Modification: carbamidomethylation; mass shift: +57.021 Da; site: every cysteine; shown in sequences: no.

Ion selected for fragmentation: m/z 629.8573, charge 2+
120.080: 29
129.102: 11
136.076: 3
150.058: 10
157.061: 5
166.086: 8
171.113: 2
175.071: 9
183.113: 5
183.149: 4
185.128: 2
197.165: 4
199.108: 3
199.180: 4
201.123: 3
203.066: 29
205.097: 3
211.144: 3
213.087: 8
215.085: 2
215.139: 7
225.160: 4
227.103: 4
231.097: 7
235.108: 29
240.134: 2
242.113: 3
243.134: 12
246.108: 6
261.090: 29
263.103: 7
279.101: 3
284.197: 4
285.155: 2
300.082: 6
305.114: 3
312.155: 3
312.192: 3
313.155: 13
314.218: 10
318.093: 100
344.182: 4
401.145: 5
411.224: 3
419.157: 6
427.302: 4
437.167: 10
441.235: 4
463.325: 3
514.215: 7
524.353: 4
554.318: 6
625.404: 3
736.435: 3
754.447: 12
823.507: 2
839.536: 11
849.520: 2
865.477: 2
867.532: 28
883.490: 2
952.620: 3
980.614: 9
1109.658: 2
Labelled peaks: y1 = 150.058 | y2 = 279.101 | b3 = 314.218 | b5 = 524.353 | b6 = 625.404 | b7 = 754.447 | b8 = 867.532 | b9 = 980.614 | b10 = 1109.658 | y2-H2O = 261.090 | b7-H2O = 736.435 | b8-H2O = 849.520 | a8 = 839.536 | a9 = 952.620 | internal-PIT = 312.192 | internal-ITE = 344.182 | internal-PITE = 441.235 | internal-PITEI = 554.318
Suggested sequence: KGKPITEIIEM 99%
Elemental formula: C56H99N13O17S
Theoretical neutral mass: 1257.7003 Da
Precursor mass error: -0.2 ppm
Organism: Caenorhabditis elegans
Measured neutral mass: 1257.700 Da
Termini: one end was not made by the enzyme

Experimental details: The sample was obtained from Caenorhabditis elegans. The sample was digested using chymotrypsin.